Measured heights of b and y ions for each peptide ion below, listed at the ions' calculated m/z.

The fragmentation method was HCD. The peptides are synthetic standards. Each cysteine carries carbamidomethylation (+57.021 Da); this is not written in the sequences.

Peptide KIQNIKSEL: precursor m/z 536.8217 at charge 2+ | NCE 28
132.102	17	y(1)
242.186	38	b(2)
261.145	9	y(2)
348.177	21	y(3)
370.245	26	b(3)
406.753	11	b(7)++
471.274	100	b(8)++
472.774	4	y(8)++
476.271	66	y(4)
484.288	21	b(4)
589.356	17	y(5)
597.372	83	b(5)
703.398	43	y(6)
725.467	70	b(6)
812.499	21	b(7)
831.457	87	y(7)
941.541	9	b(8)
944.541	60	y(8)

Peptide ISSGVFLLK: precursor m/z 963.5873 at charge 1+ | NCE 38
147.113	76	y(1)
201.123	27	b(2)
260.197	100	y(2)
345.177	35	b(4)
373.281	49	y(3)
444.245	79	b(5)
520.349	52	y(4)
591.314	58	b(6)
704.398	9	b(7)
763.471	12	y(7)

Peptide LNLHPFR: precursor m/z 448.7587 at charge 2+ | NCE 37
175.119	30	y(1)
228.134	28	b(2)
278.653	15	y(4)++
322.187	6	y(2)
335.195	2	y(5)++
392.217	3	y(6)++
419.240	100	y(3)
556.299	34	y(4)
669.383	19	y(5)
783.426	14	y(6)

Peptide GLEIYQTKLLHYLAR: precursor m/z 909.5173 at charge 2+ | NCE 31
171.113	54	b(2)
175.119	22	y(1)
246.156	10	y(2)
300.155	100	b(3)
359.240	11	y(3)
413.239	30	b(4)
522.303	33	y(4)
557.840	7	y(9)++
576.303	15	b(5)
621.870	12	y(10)++
659.362	63	y(5)
703.401	57	y(11)++
704.361	6	b(6)
759.943	49	y(12)++
772.446	59	y(6)
786.943	3	b(13)++
805.409	6	b(7)
824.464	23	y(13)++
885.531	72	y(7)
933.504	3	b(8)
1013.625	50	y(8)
1046.588	18	b(9)
1114.673	85	y(9)
1159.672	13	b(10)
1242.732	63	y(10)
1296.731	8	b(11)
1405.795	75	y(11)
1459.794	4	b(12)
1518.879	12	y(12)
1572.878	4	b(13)
1643.916	3	b(14)
1647.922	3	y(13)

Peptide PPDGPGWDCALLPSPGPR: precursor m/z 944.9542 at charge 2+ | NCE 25
195.113	2	b(2)
272.172	3	y(2)
310.140	33	b(3)
367.161	12	b(4)
426.246	15	y(4)
521.235	4	b(6)
610.331	68	y(6)
707.315	9	b(7)
723.415	26	y(7)
761.877	12	y(14)++
790.388	19	y(15)++
822.342	48	b(8)
836.499	4	y(8)
847.901	8	y(16)++
896.428	100	y(17)++
907.536	4	y(9)
982.372	3	b(9)
1053.409	3	b(10)
1067.567	53	y(10)
1166.494	13	b(11)
1182.594	28	y(11)
1279.578	39	b(12)
1368.673	12	y(12)
1463.662	11	b(14)
1522.747	15	y(14)
1579.769	28	y(15)
1694.796	9	y(16)